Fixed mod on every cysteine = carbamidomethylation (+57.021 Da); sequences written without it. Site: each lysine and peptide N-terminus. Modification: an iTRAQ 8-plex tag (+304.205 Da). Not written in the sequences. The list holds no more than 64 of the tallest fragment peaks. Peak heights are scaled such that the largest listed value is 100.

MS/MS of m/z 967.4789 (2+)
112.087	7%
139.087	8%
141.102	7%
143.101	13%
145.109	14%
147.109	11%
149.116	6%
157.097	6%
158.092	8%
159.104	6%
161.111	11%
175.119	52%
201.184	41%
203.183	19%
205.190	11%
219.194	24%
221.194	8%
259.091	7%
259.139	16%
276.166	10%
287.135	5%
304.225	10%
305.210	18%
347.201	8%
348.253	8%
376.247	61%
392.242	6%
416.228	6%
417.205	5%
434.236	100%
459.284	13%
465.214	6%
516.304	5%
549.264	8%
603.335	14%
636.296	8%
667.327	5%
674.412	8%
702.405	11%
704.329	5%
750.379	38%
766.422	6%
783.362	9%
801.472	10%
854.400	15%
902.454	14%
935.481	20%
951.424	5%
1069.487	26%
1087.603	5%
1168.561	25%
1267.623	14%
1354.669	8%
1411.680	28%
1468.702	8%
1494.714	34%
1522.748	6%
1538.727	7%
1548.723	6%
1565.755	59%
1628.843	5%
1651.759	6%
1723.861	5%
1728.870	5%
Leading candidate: AM[Oxidation]GSVVTNAFSDSATR
ID confidence: 99%
Competing matches: none close
Modified residues: oxidation on M2; Theoretical neutral mass: 1932.9518 Da; Mass error: -4.4 ppm; Bonds covered: 14 of 15; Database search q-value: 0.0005; From protein: ADP,ATP carrier protein (NTT3, B7GD89); Location: 544-559; Measured neutral mass: 1932.943 Da; Order not shown by the fragments: T7-N8
Interpreted peaks: 112.087 [Imm-R-17]; 158.092 [y1-17]; 175.119 [y1]; 259.139 [y2-17]; 276.166 [y2]; 287.135 [internal TNA]; 305.210 [tag ion]; 347.201 [y3]; 348.253 [a1]; 376.247 [b1]; 416.228 [y4-18]; 417.205 [y4-17]; 434.236 [y4]; 459.284 [b2-64]; 516.304 [b3-64]; 549.264 [y5]; 636.296 [y6]; 667.327 [b4]; 702.405 [b5-64]; 783.362 [y7]; 801.472 [b6-64]; 854.400 [y8]; 935.481 [precursor-64^2]; 951.424 [y9-17]; 1069.487 [y10]; 1087.603 [b9-64]; 1168.561 [y11]; 1267.623 [y12]; 1354.669 [y13]; 1411.680 [y14]; 1494.714 [y15-64]

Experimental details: The sample analysed here came from Phaeodactylum tricornutum. Conditions of this sample: material: cells. The proteins had been digested by trypsin. Spectra were acquired on LTQ Orbitrap Velos.